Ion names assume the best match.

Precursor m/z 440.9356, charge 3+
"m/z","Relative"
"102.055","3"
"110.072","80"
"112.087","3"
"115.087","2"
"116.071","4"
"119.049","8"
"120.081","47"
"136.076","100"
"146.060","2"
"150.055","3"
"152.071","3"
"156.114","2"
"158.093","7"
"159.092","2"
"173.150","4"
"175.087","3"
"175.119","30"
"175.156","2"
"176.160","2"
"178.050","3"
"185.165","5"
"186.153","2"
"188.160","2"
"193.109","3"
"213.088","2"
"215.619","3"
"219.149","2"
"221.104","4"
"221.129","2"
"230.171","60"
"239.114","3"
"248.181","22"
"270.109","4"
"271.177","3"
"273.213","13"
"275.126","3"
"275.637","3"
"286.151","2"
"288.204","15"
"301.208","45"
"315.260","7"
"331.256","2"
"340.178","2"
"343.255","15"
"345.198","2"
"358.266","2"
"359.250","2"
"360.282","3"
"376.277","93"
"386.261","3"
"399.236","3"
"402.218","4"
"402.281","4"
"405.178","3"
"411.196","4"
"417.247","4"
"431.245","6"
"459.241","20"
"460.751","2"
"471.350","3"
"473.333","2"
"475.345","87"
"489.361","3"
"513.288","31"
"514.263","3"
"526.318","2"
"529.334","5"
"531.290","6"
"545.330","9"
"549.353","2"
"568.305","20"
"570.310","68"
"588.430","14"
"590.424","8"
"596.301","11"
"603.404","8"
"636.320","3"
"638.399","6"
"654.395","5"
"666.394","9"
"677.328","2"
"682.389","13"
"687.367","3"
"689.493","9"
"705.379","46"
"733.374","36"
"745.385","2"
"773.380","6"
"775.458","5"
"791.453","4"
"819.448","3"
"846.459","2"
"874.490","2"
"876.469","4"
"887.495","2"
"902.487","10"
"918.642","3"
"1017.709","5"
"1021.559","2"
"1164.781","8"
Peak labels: [(376.277, "y1 +K(tmt)"), (475.345, "y2 +V"), (588.430, "y3 +I"), (301.208, "b1 +(tmt)-A"), (513.288, "b3 +PD"), (570.310, "b4 +G"), (733.374, "b5 +Y"), (846.459, "b6 +I"), (358.266, "y1-H2O"), (359.250, "y1-NH3"), (273.213, "a1"), (705.379, "a5"), (213.088, "internal PD"), (270.109, "internal PDG"), (136.076, "immonium Y"), (230.171, "intact tag")]
Proposed peptide: (tmt)-APDGYIVK(tmt) (prob. 0.99)
Elemental formula: C56[13C]8H103N11[15N]2O16
Calculated mass: 1319.7855 Da
Precursor mass error: -0.4 ppm
Explained intensity: 52%
Bonds covered: 6 of 7
Measured neutral mass: 1319.785 Da

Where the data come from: Sample organism: Homo sapiens. Recorded for this sample: strain: iPSC line with NKX2-1 GFP and SFTPC tdTomato reporters; material: iPSC-derived alveolar epithelial type 2 cells; genotype: doxycycline-inducible KRAS G12D in AAVS1; extract: whole proteome; tmt mix: doxycycline vs vehicle. The proteins underwent trypsin digestion. Instrument used: Q Exactive HF-X. The software merged each recognised isotope cluster into one peak at charge 1.